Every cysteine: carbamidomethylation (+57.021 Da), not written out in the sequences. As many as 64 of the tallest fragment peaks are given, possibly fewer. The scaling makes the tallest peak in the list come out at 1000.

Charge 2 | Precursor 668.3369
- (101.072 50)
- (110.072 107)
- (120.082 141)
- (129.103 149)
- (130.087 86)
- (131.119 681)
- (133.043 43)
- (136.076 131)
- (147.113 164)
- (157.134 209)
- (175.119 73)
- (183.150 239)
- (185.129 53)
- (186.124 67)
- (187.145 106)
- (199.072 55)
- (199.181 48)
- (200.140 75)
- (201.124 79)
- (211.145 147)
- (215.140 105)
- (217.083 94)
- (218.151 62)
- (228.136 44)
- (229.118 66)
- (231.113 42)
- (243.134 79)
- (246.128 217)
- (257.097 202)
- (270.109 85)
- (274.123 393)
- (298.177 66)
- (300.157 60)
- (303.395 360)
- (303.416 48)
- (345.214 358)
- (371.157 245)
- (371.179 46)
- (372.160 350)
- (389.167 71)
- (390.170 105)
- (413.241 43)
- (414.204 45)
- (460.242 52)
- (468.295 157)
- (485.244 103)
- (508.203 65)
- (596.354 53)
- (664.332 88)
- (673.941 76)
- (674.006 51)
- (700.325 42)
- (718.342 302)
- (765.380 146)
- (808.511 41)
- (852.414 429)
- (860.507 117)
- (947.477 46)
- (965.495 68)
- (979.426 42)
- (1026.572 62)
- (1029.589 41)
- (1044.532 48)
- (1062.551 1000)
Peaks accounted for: y1 147.113, y3 345.214, y4 460.242, y6 664.332, y7 765.380, y8 852.414, y9 965.495, y10 1062.551, b2 274.123, b3 371.179, y1-H2O 129.103, y1-NH3 130.087, y10-H2O 1044.532, a2 246.128, internal-PLS 298.177, immonium F 120.082, immonium C(cam) 133.043
Possible peptides: {"LCPLSTGFDPTK": "99%"}
Mods: only the fixed ones | Chemical formula: C59H94N14O19S | Cleavages seen: 8 of 11 | Residues the ladder does not order: L1-C2, G7-F8, P10-T11

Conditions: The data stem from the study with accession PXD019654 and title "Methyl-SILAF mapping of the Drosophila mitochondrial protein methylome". Taxon: Drosophila melanogaster. The protein sample was treated with trypsin for digestion. Fragmentation: HCD.